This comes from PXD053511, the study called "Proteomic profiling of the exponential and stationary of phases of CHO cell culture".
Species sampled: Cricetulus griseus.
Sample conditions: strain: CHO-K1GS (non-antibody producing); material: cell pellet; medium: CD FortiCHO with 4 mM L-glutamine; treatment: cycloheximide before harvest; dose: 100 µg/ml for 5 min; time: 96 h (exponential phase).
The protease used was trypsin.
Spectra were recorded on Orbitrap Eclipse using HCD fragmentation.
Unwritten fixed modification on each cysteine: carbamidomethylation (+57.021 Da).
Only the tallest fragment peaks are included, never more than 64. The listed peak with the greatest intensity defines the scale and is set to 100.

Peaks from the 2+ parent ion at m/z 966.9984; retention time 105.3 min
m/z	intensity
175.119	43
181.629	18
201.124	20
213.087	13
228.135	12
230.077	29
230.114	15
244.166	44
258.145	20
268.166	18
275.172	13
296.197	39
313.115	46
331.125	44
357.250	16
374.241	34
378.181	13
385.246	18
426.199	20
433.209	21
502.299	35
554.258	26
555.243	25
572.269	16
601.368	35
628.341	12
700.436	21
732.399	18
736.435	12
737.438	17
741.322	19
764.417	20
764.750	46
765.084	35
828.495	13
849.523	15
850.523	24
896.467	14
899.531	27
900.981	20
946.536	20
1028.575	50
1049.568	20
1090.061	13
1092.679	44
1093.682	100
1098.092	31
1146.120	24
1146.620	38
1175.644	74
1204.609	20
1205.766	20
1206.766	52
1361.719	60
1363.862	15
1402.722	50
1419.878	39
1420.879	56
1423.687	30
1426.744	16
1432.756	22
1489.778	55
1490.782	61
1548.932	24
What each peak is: 230.077: b2 | 258.145: y2-NH3 | 275.172: y2 | 313.115: b3-H2O | 331.125: b3 | 374.241: y3 | 426.199: b4-H2O | 502.299: y4 | 554.258: b6-H2O | 555.243: b6-NH3 | 572.269: b6 | 601.368: y5 | 700.436: y6 | 741.322: b7-NH3 | 828.495: y7 | 899.531: y8 | 1028.575: y9 | 1175.644: y10 | 1361.719: y11 | 1432.756: y12 | 1489.778: y13 | 1490.782: y13 isotope
Putative peptide: DNTLGAWFEAQVVQVQK
Assignment confidence: 99%
Molecular formula: C87H133N23O27
Share of listed intensity explained: 40%
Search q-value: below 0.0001
Precursor neutral mass: 1931.982 Da
Probably mixed in: VTIAQGGVLPNIQAVLLPK (2+, m/z 966.09): 201.124: b2 | 244.166: y2 | 357.250: y3 | 385.246: b4 | 1092.679: y10 | 1205.766: y11